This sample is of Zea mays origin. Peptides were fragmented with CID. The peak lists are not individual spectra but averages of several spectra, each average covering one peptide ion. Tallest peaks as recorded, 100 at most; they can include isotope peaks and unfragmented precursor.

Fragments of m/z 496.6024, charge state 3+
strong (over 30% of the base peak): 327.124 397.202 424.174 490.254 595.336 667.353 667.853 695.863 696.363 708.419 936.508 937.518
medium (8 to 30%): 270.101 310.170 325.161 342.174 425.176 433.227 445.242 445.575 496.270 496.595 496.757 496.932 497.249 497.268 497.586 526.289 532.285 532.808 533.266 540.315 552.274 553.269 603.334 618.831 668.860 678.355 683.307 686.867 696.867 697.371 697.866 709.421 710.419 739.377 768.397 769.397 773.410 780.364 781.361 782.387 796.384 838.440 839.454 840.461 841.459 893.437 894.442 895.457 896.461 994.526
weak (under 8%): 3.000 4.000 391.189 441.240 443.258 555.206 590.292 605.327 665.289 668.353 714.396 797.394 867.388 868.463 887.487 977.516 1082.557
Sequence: PGPGDKPMIVVSYK
Assignment confidence: very strong
Also possible: n/a
PTMs: none
Calculated monoisotopic mass: 1486.7854 Da
Explained intensity: 71%
Bond coverage: 10 of 13
Ion assignments:
310.170	y(2)
397.202	y(3)
595.336	y(5)
708.419	y(6)
839.454	y(7)
936.508	y(8)
532.808	y(9)++
618.831	y(11)++
667.353	y(12)++
445.242	y(12)+++
695.863	y(13)++
424.174	b(5)
552.274	b(6)
325.161	b(7)++
780.364	b(8)
893.437	b(9)
686.867	y(13)-H2O++
496.595	precursor+++
270.101	internal-PGD
327.124	internal-GPGD
342.174	internal-PMI
441.240	internal-PMIV
443.258	internal-MIVV
540.315	internal-PMIVV
425.176	b(5) isotope
445.575	y(12)+++ isotope
496.932	precursor+++ isotope
497.268	precursor+++ 2nd isotope
553.269	b(6) isotope
667.853	y(12)++ isotope
668.353	y(12)++ 2nd isotope
668.860	y(12)++ 3rd isotope
696.363	y(13)++ isotope
696.867	y(13)++ 2nd isotope
697.371	y(13)++ 3rd isotope
709.421	y(6) isotope
710.419	y(6) 2nd isotope
781.361	b(8) isotope
840.461	y(7) isotope
841.459	y(7) 2nd isotope
894.442	b(9) isotope
937.518	y(8) isotope